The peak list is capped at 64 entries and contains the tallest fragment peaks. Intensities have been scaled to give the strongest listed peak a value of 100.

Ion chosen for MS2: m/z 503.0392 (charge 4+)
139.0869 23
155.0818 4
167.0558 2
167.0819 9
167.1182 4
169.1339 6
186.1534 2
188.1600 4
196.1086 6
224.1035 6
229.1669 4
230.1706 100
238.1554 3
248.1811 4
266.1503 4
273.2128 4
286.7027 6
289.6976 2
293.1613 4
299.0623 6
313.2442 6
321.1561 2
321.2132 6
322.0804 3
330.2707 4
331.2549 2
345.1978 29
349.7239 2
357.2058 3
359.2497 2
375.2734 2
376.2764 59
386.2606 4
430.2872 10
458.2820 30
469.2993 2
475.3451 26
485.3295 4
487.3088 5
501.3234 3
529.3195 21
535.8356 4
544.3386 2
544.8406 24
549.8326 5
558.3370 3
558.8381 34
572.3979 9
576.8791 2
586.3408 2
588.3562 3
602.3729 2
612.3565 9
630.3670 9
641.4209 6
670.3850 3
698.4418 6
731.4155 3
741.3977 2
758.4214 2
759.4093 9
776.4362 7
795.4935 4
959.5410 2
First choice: [+229.1629]-DIATEK[+229.1629]PGS[+79.9663]PVK[+229.1629]
Conf.: almost certain
Modified residues: a TMT 6/10/11-plex tag on the N-terminus, a TMT 6/10/11-plex tag on K6, phosphorylation on S9 and a TMT 6/10/11-plex tag on K12
Calculated monoisotopic mass: 2008.1214 Da
Error: +3.1 ppm
Share of listed intensity explained: 72%
Peak labels:
155.0818: int PG
230.1706: cleaved tag
286.7027: y3²⁺
321.2132: y4-H3PO4²⁺
322.0804: int PGS[+79.9663]
345.1978: b1
349.7239: y5-H3PO4²⁺
359.2497: y1-NH3
376.2764: y1
430.2872: a2
458.2820: b2
469.2993: int EK[+229.1629]-H2O
475.3451: y2
487.3088: int EK[+229.1629]
501.3234: a3
529.3195: b3
549.8326: b6-H2O²⁺
558.8381: b6²⁺
572.3979: y3
576.8791: y7-H3PO4²⁺
588.3562: int TEK[+229.1629]
602.3729: a4
612.3565: b4-H2O
630.3670: b4
641.4209: y4-H3PO4
670.3850: b9-H3PO4²⁺
698.4418: y5-H3PO4
731.4155: a5
741.3977: b5-H2O
759.4093: b5
776.4362: y10²⁺
795.4935: y6-H3PO4

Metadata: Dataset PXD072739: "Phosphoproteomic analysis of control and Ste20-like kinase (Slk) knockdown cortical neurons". Species of origin: Mus musculus. Experimental condition: material: cultured cortical neurons; time: 14-15 days in vitro; medium: Basal Medium Eagle with B-27, FBS, glucose, L-glutamine; extract: phosphopeptide enrichment; mixed conditions: control vector (channels 126-128C) and Slk knockdown shRNA (channels 129N-131). The protease here was trypsin. Mass spectrometer: Q Exactive. Fragmentation method: HCD.